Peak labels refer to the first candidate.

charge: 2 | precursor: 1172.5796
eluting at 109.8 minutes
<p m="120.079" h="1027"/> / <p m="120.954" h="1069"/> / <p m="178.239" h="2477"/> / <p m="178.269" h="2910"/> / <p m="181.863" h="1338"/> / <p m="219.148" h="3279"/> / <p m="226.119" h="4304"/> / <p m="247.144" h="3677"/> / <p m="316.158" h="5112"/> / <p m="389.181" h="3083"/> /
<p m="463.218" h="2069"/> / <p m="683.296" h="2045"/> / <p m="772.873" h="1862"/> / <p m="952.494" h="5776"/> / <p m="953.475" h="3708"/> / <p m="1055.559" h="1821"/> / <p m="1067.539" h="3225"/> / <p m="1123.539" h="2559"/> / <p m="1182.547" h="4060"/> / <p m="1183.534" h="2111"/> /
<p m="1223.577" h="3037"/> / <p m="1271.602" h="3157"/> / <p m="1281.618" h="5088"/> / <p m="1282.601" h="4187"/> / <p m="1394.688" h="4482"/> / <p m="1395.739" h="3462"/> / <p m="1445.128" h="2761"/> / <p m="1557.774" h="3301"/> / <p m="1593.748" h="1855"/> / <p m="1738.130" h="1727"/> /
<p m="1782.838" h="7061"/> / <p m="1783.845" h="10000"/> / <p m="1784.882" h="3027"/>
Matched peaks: 120.079 imm. F, 219.148 a2, 247.144 b2, 389.181 internal PQY, 463.218 internal FSLD, 683.296 y6, 952.494 y8, 1182.547 y10, 1281.618 y11, 1394.688 y12, 1557.774 y13, 1782.838 y15, 1783.845 y15 M+1
Candidate: VFSLDPQYLVDDLRPEFAGY
Posterior probability: 90%
Mods: none
Share of listed intensity explained: 50%
Residues whose order the peaks leave open: V1-F2, S3-D5, P6-Q7, L13-R14, P15-Y20

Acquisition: Yeast (Saccharomyces cerevisiae) strains expressing HA-tagged Tom40 or a Tom40-18 variant were compared with a pdr5-deletion strain carrying the empty p426-ADH vector, four replicates each. The design likely probes proteins associated with the mitochondrial outer membrane translocase Tom40. Protease: trypsin. MS2 fragmentation method: HCD.